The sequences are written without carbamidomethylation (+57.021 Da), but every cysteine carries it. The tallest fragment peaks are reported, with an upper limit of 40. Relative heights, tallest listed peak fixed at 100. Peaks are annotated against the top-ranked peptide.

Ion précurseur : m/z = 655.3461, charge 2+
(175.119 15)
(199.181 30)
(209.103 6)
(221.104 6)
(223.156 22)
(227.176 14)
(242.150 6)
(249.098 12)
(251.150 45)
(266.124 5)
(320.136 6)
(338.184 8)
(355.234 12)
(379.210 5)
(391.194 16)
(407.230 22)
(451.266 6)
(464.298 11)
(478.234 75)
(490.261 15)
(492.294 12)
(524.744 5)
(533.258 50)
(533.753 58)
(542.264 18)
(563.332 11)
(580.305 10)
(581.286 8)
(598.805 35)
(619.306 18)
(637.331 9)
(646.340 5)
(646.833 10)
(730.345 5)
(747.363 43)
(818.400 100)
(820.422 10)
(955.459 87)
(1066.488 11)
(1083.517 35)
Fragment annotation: 175.119 y1; 199.181 a2; 209.103 int HA; 227.176 b2; 242.150 int LQ; 266.124 int QH; 355.234 b3; 379.210 int LQH; 391.194 y3; 464.298 a4; 478.234 y8 2+; 490.261 y4; 492.294 b4; 533.258 y9-H2O 2+; 533.753 y9-NH3 2+; 542.264 y9 2+; 563.332 b5; 598.805 y10 2+; 619.306 y5; 646.340 parent-H2O 2+; 646.833 parent-NH3 2+; 747.363 y6; 818.400 y7; 955.459 y8; 1066.488 y9-NH3; 1083.517 y9
Plausible peptides:
#1 ILQHAQEVSER, 99%
Mods: none
Mass error: -0.7 ppm
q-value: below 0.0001
Measured neutral mass: 1308.678 Da
Order taken from the database: S9-E10

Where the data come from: Source organism: Aquifex aeolicus. Sample conditions: strain: VF5; material: cells; medium: SME mineral medium with thiosulfate under H2/CO2; time: late exponential phase; extract: total protein extract (5% SDS), S-Trap digestion. Proteolytic enzyme: trypsin. MS2 spectra: HCD, acquired on Q Exactive.